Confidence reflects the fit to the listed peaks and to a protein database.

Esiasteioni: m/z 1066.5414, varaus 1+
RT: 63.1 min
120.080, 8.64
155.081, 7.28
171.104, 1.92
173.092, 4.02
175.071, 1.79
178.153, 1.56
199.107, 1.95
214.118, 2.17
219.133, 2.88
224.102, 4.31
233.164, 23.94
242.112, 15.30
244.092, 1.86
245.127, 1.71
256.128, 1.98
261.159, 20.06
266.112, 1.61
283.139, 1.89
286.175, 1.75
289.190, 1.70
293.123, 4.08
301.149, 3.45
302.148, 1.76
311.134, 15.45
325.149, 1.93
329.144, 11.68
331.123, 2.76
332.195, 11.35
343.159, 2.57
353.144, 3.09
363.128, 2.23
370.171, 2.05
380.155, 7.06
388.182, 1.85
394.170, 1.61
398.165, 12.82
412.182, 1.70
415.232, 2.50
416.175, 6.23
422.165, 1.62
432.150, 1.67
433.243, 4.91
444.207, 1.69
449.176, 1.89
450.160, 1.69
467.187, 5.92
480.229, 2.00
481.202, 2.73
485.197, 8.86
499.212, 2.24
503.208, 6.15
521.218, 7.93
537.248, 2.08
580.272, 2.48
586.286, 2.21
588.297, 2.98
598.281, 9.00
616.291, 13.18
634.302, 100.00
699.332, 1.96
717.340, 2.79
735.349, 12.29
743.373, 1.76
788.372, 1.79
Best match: FIATPGSSSSL, probability 99%
PTMs: none; Elemental formula: C47H75N11O17; Calculated mass: 1065.5342 Da; Precursor error: -0.1 ppm; Cleavages seen: 6 of 10; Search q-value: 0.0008; Precursor neutral mass: 1065.534 Da; Order not fixed by the main ion series: F1-I2, S10-L11
Ion assignments: y2 at 219.133; y5 at 480.229; y6 at 537.248; y7 at 634.302; y8 at 735.349; b2 at 261.159; b3 at 332.195; b4 at 433.243; y7-H2O at 616.291; y8-H2O at 717.340; y9-H2O at 788.372; b8-H2O at 743.373; a2 at 233.164; internal PG at 155.081; internal AT at 173.092; internal SS at 175.071; internal TP at 199.107; internal PGS-H2O at 224.102; internal PGS at 242.112; internal TPG at 256.128; internal IAT at 286.175; internal PGSS at 329.144; internal TPGS at 343.159; internal PGSSS at 416.175; internal PGSSSS at 503.208; immonium F at 120.080

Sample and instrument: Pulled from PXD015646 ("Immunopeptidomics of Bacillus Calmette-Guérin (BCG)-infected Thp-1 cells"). Conditions of this sample: organism: Homo sapiens infected with Mycobacterium bovis BCG; strain: THP-1; material: macrophage-like cells (PMA-differentiated); treatment: infection with BCG-GFP; extract: HLA class I-bound peptides (W6/32 immunoprecipitation); fraction: pooled odd HPLC fractions. These are peptides measured without any protease digest. Instrument: Orbitrap Fusion Lumos.